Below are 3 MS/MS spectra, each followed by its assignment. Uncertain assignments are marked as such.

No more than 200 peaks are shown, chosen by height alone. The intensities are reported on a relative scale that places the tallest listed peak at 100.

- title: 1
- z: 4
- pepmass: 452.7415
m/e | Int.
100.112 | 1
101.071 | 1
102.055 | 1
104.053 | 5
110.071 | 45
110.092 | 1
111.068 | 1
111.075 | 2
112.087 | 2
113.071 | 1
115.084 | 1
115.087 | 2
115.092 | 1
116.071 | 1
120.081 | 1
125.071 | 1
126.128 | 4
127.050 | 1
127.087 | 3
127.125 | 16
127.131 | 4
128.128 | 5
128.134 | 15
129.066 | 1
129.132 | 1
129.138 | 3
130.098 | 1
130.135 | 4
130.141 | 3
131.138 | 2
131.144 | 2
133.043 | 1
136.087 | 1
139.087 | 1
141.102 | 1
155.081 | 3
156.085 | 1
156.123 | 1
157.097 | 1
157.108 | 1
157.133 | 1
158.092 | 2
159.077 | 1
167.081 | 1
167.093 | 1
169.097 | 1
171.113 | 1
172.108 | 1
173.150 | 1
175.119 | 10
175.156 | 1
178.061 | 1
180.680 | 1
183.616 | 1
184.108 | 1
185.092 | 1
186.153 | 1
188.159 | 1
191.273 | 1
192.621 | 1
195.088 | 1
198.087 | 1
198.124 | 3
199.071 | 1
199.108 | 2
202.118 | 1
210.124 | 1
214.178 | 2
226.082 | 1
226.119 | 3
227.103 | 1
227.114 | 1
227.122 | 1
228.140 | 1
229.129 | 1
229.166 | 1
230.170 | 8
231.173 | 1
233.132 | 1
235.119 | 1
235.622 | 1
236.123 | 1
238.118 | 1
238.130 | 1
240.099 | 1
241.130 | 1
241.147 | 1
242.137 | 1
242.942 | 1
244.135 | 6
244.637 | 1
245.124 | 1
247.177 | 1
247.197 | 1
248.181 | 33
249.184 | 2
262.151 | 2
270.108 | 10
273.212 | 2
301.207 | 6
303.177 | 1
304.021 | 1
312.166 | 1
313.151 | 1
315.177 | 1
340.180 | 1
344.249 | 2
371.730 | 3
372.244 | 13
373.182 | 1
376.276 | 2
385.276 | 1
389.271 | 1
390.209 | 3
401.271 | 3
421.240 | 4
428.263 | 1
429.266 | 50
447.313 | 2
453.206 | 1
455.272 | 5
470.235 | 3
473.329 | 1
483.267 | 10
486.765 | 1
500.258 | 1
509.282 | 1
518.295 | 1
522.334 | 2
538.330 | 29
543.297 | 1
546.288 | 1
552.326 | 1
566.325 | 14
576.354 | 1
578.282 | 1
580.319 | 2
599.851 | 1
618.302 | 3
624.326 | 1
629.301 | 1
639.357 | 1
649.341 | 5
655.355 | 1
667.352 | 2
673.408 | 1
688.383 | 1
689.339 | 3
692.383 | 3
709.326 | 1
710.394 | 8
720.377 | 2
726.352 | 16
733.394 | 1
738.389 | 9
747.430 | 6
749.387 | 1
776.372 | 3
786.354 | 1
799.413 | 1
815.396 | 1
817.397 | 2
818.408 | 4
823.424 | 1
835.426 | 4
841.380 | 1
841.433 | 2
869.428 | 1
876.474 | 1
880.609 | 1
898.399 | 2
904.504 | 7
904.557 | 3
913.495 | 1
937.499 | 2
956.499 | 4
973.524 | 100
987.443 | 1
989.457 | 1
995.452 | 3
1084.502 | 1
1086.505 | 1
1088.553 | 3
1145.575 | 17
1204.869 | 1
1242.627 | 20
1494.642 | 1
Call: none found
Precursor neutral mass: 1806.937 Da

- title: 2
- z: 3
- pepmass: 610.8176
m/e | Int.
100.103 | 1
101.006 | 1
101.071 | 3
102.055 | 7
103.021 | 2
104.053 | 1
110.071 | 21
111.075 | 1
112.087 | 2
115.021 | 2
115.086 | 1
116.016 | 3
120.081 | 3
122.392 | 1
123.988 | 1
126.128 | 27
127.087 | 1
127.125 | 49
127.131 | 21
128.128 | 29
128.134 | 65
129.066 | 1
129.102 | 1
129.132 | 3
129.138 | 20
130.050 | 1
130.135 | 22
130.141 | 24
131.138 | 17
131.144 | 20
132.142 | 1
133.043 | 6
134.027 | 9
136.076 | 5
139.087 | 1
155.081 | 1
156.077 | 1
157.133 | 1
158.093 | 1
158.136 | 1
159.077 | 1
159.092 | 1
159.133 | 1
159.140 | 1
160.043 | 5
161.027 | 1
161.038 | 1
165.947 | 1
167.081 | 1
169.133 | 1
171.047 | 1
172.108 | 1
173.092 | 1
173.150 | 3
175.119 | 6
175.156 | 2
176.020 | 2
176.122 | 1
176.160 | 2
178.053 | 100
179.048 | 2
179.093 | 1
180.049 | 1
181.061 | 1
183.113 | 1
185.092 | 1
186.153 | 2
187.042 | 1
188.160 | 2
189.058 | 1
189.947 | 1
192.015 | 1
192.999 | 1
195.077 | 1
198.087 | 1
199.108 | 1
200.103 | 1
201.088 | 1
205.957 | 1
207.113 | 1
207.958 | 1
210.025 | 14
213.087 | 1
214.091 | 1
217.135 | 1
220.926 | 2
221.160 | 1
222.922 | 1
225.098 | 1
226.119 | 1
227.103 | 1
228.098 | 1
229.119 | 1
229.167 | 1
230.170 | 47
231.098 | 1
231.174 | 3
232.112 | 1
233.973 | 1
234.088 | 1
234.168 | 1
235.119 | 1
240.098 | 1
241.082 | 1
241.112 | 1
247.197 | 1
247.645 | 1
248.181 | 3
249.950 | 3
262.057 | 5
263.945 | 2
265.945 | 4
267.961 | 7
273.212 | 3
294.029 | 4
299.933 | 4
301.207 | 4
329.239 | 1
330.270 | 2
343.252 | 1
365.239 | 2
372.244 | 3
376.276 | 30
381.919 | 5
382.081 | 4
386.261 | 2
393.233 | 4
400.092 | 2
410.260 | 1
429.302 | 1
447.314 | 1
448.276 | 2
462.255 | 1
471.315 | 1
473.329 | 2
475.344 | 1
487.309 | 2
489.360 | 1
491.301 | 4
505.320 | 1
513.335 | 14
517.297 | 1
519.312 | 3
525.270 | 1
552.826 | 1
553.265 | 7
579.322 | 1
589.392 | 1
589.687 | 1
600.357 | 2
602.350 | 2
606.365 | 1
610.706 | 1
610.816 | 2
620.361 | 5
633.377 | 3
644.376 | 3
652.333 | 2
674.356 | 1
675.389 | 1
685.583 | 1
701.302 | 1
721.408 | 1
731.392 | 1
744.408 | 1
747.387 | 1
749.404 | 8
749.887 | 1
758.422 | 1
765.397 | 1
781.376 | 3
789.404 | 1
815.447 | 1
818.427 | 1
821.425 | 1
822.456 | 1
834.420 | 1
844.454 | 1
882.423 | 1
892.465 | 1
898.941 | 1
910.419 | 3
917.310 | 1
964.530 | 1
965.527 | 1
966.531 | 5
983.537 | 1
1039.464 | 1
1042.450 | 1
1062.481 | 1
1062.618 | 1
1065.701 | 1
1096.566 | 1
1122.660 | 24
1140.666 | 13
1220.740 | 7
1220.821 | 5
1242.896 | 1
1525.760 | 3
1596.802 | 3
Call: no reliable match
Precursor neutral mass: 1829.431 Da

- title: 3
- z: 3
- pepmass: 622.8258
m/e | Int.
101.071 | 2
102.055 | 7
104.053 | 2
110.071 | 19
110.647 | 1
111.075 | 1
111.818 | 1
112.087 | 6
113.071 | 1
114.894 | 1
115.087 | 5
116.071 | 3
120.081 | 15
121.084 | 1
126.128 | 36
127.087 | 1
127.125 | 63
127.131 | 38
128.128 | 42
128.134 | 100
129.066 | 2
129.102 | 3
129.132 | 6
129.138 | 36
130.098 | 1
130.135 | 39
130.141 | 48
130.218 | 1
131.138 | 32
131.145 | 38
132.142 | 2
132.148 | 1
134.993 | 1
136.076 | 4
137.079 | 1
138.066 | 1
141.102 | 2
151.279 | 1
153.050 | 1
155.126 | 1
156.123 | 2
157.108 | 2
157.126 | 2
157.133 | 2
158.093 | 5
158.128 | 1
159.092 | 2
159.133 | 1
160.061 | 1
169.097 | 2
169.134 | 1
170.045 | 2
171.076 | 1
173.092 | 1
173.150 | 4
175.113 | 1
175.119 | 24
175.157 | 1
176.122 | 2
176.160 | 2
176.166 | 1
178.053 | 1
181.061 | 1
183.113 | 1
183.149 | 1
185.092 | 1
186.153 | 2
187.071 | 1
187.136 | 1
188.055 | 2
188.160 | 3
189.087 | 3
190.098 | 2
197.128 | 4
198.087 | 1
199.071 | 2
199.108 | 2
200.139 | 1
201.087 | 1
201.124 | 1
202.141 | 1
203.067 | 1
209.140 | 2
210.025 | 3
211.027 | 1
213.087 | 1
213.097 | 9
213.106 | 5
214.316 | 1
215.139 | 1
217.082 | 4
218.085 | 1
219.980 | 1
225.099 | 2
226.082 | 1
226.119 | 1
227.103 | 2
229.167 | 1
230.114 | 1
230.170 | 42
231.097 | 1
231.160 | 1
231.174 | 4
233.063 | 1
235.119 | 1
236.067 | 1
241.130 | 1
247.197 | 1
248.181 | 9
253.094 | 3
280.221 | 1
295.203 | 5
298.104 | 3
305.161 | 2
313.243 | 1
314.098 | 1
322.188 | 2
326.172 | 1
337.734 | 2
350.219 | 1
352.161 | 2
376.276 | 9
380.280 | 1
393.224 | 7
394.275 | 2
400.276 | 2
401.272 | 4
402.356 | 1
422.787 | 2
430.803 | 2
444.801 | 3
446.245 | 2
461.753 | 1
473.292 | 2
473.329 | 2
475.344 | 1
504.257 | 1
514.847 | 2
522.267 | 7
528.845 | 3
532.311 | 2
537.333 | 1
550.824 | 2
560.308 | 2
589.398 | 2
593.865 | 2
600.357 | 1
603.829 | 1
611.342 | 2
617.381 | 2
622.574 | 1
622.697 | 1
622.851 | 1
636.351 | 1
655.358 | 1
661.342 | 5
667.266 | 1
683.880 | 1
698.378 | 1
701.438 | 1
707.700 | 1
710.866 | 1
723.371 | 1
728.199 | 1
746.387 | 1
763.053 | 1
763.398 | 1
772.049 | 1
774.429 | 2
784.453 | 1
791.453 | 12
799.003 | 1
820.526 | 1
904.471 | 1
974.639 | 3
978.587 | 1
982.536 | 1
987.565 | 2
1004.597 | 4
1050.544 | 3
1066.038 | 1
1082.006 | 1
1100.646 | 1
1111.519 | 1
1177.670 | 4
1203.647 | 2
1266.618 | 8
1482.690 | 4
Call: no peptide assigned
Precursor neutral mass: 1865.456 Da

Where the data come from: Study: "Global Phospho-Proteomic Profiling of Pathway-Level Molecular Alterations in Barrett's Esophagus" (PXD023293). The biological source of the sample is Homo sapiens. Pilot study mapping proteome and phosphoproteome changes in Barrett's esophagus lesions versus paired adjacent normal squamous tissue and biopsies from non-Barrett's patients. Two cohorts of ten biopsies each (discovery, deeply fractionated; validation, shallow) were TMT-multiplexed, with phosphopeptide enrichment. Enzyme used for proteolysis: trypsin. Recorded on Q Exactive HF-X. Processing: isotope clusters collapsed and converted to charge 1; other peaks left as measured.